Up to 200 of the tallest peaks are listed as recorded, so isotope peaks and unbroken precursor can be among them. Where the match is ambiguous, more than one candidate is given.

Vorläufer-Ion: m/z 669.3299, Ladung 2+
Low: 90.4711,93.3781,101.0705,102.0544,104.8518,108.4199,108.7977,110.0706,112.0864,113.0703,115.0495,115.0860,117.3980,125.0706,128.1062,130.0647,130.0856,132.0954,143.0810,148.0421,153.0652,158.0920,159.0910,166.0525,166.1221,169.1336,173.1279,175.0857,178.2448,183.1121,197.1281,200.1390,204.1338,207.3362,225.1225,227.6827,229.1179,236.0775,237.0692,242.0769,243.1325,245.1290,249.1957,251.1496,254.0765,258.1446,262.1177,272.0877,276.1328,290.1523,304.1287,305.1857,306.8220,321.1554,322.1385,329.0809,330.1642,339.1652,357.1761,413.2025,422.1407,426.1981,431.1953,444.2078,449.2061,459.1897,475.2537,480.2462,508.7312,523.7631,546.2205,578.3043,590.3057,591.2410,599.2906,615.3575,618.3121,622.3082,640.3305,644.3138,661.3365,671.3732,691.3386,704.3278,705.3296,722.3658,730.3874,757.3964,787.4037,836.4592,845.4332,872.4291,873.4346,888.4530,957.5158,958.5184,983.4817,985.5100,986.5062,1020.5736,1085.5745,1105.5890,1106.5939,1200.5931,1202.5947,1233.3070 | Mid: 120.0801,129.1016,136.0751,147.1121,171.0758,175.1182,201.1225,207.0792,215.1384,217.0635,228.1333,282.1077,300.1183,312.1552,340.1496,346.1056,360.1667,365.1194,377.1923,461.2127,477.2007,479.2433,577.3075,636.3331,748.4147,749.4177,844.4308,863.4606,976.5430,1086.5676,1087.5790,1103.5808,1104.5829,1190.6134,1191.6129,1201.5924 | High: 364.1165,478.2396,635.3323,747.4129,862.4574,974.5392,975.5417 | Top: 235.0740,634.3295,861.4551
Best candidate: M[Oxidation]SELNIGVTW[Oxidation]R (confidence 0.90)
Theoretical neutral mass: 1336.6445 Da
Precursor error: +0.5 ppm
Explained intensity: 76%
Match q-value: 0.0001
Matched peaks:
102.0544  imm. E
112.0864  imm. R-NH3
158.0920  y1-NH3
159.0910  imm. W
171.0758  b2-CH4SO
173.1279  VT-CO internal
175.1182  y1
183.1121  VT-H2O internal
200.1390  LN-CO internal
201.1225  VT internal
207.0792  a2
215.1384  EL-CO internal
217.0635  b2-H2O
225.1225  EL-H2O internal
228.1333  LN internal
235.0740  b2
236.0775  b2 13C
243.1325  EL internal
258.1446  GVT internal
276.1328  TW[Oxidation]-CO internal
300.1183  b3-CH4SO
304.1287  TW[Oxidation] internal
312.1552  SEL-H2O internal
330.1642  SEL internal
339.1652  ELN-H2O internal
346.1056  b3-H2O
357.1761  ELN internal
360.1667  y2-NH3
364.1165  b3
365.1194  b3 13C
377.1923  y2
413.2025  b4-CH4SO
444.2078  SELN internal
449.2061  a4
459.1897  b4-H2O
461.2127  y3-NH3
477.2007  b4
478.2396  y3
479.2433  y3 13C
480.2462  y3 13C2
577.3075  y4
591.2410  b5
634.3295  y5
635.3323  y5 13C
636.3331  y5 13C2
640.3305  b6-CH4SO
704.3278  b6
705.3296  b6 13C
730.3874  y6-NH3
747.4129  y6
748.4147  y6 13C
749.4177  y6 13C2
844.4308  y7-NH3
845.4332  y7-NH3 13C
861.4551  y7
862.4574  y7 13C
863.4606  y7 13C2
957.5158  y8-NH3
974.5392  y8
975.5417  y8 13C
976.5430  y8 13C2
1085.5745  y9-H2O
1103.5808  y9
1104.5829  y9 13C
1105.5890  y9 13C2
1106.5939  y9 13C3
1190.6134  y10
1191.6129  y10 13C

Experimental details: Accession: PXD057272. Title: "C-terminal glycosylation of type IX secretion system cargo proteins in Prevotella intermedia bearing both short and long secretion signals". Biological source: Prevotella intermedia ATCC 25611 = DSM 20706. Anaerobic culture 24 h; membrane, vesicle and culture fluid fractions; partial TFMS deglycosylation; SDS-PAGE into 12 gel segments, in-gel trypsin digestion; nanoLC-MS/MS on Orbitrap Fusion Lumos with FAIMS (-25/-45 V), HCD and targeted CID. Proteolytic enzyme: trypsin. Acquisition was done on Orbitrap Fusion Lumos.